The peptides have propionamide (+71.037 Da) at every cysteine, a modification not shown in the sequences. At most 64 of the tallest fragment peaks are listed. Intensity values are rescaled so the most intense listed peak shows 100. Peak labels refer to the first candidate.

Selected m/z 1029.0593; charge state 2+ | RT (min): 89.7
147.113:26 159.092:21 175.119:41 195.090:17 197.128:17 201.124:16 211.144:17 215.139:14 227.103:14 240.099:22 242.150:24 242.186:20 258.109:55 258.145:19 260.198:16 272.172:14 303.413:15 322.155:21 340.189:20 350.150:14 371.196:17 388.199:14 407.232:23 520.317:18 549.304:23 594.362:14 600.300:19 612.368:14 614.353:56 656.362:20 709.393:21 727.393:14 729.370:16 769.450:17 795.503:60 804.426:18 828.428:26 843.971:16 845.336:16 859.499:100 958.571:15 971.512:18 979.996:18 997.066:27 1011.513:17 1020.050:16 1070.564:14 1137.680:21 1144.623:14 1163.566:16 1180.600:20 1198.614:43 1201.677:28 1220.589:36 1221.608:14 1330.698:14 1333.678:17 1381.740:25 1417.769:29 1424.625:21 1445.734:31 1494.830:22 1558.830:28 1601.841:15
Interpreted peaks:
859.50 y7
795.50 y7-64
258.11 b2
1198.61 b10
1445.73 y12
1558.83 y13
1201.68 y10
147.11 y1
1381.74 y12-64
242.15 QI internal
407.23 y3
1494.83 y13-64
240.10 b2-18
709.39 b6-18
159.09 Imm-W
1180.60 b10-18
242.19 y2-18
340.19 PLE internal
520.32 y4
371.20 b3
197.13 VP internal
211.14 PL internal
843.97 y14(2+)
260.20 y2
1020.05 prec-18(2+)
958.57 y8
1144.62 y9
594.36 b5-18
1330.70 y11
727.39 b6
612.37 b5
Peptide: EQIKLDEGWVPLEIM[+15.9949]IK
Reliability: secure, 99%
Alternatives: none
Calculated monoisotopic mass: 2056.0915 Da; Mass error: +6.1 ppm; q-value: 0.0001; Protein match: Lupus La protein (SSB, P05455); Residues the ladder does not order: E1-Q2, P11-E13

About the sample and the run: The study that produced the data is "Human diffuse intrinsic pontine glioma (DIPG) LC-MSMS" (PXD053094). Taxonomy: Homo sapiens. Experimental condition: material: anti-Flag immunoprecipitate from whole-cell lysate; extract: Flag affinity pull-down, SDS-PAGE gel bands. Enzyme used for proteolysis: trypsin. Mass spectrometer: Q Exactive HF. Fragmentation method: HCD.